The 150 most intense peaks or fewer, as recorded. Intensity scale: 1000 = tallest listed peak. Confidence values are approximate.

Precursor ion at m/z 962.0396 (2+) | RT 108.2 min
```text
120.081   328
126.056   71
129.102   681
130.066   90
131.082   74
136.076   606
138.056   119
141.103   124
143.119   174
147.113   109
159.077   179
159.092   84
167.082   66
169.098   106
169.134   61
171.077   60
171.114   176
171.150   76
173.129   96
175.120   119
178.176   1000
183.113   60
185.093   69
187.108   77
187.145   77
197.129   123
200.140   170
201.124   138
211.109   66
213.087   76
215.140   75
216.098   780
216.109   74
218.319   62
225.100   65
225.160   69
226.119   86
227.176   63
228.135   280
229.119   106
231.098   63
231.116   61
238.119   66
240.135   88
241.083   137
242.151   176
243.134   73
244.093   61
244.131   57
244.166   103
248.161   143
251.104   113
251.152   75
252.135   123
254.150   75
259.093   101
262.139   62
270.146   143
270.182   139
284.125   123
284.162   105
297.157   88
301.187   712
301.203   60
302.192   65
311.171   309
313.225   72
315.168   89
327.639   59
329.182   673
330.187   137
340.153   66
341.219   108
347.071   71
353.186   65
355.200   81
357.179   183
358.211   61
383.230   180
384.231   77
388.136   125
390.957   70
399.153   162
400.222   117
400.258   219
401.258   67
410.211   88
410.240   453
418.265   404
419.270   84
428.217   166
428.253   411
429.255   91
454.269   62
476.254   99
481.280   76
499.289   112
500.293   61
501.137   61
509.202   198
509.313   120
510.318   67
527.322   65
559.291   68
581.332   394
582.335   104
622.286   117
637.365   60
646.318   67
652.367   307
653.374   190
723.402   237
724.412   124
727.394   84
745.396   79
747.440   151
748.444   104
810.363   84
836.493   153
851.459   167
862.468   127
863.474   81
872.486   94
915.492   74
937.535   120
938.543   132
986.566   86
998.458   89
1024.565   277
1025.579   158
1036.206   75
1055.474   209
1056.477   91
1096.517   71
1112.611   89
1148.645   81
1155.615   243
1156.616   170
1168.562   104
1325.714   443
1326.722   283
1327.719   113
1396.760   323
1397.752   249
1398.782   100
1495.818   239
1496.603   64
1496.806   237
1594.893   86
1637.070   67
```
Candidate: SAGLVVAGLMSTLAAYGLTK
Probability: 0.99
Alternative assignments: none
Chemical formula: C86H147N21O26S | Monoisotopic mass: 1922.0547 Da | Mass error: +5.2 ppm | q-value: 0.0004 | Precursor neutral mass: 1922.065 Da | Order not shown by the fragments: S1-A2, G8-L9, G17-L18
Annotation:
| m/z | ion |
|---|---|
| 147.113 | y1 |
| 248.161 | y2 |
| 418.265 | y4 |
| 581.332 | y5 |
| 652.367 | y6 |
| 723.402 | y7 |
| 836.493 | y8 |
| 937.535 | y9 |
| 1024.565 | y10 |
| 1155.615 | y11 |
| 1325.714 | y13 |
| 1396.760 | y14 |
| 1495.818 | y15 |
| 1594.893 | y16 |
| 159.077 | b2 |
| 216.098 | b3 |
| 329.182 | b4 |
| 428.253 | b5 |
| 527.322 | b6 |
| 129.102 | y1-H2O |
| 400.258 | y4-H2O |
| 311.171 | b4-H2O |
| 410.240 | b5-H2O |
| 509.313 | b6-H2O |
| 637.365 | b8-H2O |
| 131.082 | a2 |
| 301.187 | a4 |
| 143.119 | int. GL-CO |
| 171.114 | int. GL |
| 187.145 | int. TL-CO |
| 197.129 | int. TL-H2O |
| 215.140 | int. TL |
| 228.135 | int. VAG |
| 242.151 | int. AGL |
| 270.182 | int. GLV |
| 341.219 | int. AGLV |
| 136.076 | immonium Y |
| 302.192 | a4 13C |
| 330.187 | b4 13C |
| 401.258 | y4-H2O 13C |
| 419.270 | y4 13C |
| 429.255 | b5 13C |
| 510.318 | b6-H2O 13C |
| 582.335 | y5 13C |
| 653.374 | y6 13C |
| 724.412 | y7 13C |
| 938.543 | y9 13C |
| 1156.616 | y11 13C |
| 1326.722 | y13 13C |
| 1327.719 | y13 13C2 |
| 1397.752 | y14 13C |

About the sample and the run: The sample was digested using trypsin. The mass spectrometer used was Orbitrap Fusion Lumos, with HCD as the fragmentation method.